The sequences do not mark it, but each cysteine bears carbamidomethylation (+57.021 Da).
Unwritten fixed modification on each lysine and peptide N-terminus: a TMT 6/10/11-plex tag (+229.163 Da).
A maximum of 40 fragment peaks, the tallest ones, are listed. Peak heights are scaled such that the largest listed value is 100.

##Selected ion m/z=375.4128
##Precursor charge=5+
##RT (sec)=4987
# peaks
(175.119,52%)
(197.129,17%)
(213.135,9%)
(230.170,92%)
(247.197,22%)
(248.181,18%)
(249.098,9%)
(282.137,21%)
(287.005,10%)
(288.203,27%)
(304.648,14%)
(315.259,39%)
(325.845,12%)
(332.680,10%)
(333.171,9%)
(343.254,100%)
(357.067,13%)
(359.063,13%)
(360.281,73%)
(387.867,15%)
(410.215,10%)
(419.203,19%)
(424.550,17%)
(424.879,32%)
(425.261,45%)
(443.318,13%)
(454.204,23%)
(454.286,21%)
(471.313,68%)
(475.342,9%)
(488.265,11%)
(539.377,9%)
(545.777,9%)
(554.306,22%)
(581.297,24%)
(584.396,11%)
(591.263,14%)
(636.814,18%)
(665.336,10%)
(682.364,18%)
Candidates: {"LQLQADRHQEHIR": "confident, 99%"}
Modifications: only the fixed ones; Calculated mass: 1872.0281 Da; Intensity explained: 66%; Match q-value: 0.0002; Protein: DNA repair protein RAD50 (RAD50, Q92878); Neutral mass: 1872.028 Da; Residues the ladder does not order: none
Peak labels: 175.119 (y1), 213.135 (y3²⁺), 230.170 (tag ion), 288.203 (y2), 315.259 (a1), 325.845 (y7³⁺), 332.680 (y5-H2O²⁺), 333.171 (y5-NH3²⁺), 343.254 (b1), 387.867 (y9³⁺), 410.215 (y6²⁺), 425.261 (y3), 443.318 (a2), 454.286 (b2-NH3), 471.313 (b2), 488.265 (y7²⁺), 545.777 (y8²⁺), 554.306 (y4), 581.297 (y9²⁺), 584.396 (b3), 636.814 (y10-NH3²⁺), 665.336 (y5-NH3), 682.364 (y5)

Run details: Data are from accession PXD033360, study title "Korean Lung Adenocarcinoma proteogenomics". The sample derives from Homo sapiens. Peptides were generated by digestion with trypsin. Recorded with HCD fragmentation (instrument: Q Exactive).